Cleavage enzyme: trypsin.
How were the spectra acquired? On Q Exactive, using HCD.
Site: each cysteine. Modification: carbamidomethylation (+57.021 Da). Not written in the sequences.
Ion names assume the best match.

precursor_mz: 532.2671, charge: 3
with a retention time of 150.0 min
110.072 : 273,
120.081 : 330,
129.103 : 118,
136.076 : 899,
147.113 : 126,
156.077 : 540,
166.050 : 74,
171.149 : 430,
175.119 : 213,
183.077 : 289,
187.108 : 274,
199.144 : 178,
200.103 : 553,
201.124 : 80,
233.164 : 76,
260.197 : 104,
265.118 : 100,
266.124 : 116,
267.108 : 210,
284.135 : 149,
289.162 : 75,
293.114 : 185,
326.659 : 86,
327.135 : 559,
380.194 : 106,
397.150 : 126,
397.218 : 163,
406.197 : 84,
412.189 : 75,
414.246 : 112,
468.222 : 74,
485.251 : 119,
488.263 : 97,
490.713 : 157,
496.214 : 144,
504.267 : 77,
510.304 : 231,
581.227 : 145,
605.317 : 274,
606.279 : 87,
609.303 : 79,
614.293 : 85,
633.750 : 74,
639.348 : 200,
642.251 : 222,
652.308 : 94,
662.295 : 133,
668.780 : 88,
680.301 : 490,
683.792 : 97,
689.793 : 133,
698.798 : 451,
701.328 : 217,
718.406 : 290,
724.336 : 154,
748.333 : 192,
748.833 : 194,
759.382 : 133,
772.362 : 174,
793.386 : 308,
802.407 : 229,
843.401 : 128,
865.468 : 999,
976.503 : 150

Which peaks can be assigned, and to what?
y1 (156.077), y2 (284.135), y3 (397.218), y4 (510.304), y5 (639.348), y6 (802.407), b6 (581.227), b7 (680.301), b8 (793.386), y2-H2O (266.124), y2-NH3 (267.108), y3-NH3 (380.194), b7-H2O (662.295), a7 (652.308), int HSGD (397.150), int LYE (406.197), Imm-H (110.072), Imm-Y (136.076)

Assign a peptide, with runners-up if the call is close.
1. SPHSGDVLYELLQH	very strong, 99%